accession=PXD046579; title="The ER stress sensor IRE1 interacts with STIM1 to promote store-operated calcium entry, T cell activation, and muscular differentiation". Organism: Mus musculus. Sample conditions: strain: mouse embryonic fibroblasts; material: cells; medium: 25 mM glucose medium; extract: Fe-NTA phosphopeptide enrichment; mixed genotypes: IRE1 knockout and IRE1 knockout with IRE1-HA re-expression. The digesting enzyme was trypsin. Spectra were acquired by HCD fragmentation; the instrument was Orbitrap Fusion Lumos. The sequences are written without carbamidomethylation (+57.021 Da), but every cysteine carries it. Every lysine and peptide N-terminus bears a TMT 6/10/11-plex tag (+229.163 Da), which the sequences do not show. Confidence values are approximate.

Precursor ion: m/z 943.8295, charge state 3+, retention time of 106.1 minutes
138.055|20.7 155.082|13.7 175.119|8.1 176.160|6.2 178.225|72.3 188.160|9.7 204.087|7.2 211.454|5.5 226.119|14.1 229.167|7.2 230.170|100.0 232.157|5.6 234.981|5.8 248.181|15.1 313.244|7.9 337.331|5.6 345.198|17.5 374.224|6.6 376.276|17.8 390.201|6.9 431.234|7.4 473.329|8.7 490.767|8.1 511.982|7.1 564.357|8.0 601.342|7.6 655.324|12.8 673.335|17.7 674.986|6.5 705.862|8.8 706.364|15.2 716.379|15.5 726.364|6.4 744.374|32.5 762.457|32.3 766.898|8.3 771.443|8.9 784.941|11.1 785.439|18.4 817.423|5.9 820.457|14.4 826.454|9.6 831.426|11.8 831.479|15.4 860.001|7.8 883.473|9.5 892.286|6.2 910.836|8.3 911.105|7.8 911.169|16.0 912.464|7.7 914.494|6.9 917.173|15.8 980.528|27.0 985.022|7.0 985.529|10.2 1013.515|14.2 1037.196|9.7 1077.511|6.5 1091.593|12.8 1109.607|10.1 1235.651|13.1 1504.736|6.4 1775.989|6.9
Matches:
  GQM(+15.99)SSFLLSTANQQEISALDSK (confidence 0.60)
Neutral mass: 2828.467 Da
Peak annotations:
| m/z | ion |
|---|---|
| 230.170 | tag ion |
| 232.157 | y2^2+ |
| 376.276 | y1 |
| 601.342 | y9-H2O^2+ |
| 762.457 | y5 |
| 766.898 | y12^2+ |
| 817.423 | y13^2+ |
| 831.479 | y6-H2O |
| 1091.593 | y8 |
| 1109.607 | b8 |